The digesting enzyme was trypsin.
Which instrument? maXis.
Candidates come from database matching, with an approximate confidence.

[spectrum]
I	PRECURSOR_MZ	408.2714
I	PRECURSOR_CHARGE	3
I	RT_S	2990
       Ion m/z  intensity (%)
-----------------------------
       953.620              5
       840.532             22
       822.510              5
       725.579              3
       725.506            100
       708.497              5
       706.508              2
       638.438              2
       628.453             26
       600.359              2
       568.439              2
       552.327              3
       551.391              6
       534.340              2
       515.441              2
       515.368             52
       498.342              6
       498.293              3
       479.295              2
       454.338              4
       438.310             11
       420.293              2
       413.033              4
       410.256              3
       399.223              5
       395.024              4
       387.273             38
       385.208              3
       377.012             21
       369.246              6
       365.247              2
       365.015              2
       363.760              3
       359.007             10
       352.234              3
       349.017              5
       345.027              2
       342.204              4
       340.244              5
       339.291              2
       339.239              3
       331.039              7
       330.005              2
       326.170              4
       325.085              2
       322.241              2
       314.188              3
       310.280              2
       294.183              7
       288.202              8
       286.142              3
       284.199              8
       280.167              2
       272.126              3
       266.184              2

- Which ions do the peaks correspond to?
  284.20: int(GII), 288.20: y2, 326.17: int(IDP), 339.24: int(PLK), 342.20: int(IID), 387.27: y3, 399.22: int(GIID), 410.26: b8-NH3++, 438.31: int(PLKV), 454.34: int(LKVI), 498.29: b5, 498.34: y4-NH3, 515.37: y4, 551.39: int(PLKVI), 628.45: y5, 725.51: y6, 840.53: y7, 953.62: y8

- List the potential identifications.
  VGIIDPLKVIR
Match confidence: near certain
Next best: none close

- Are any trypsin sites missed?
  The chain stayed uncut after K8, which makes 1.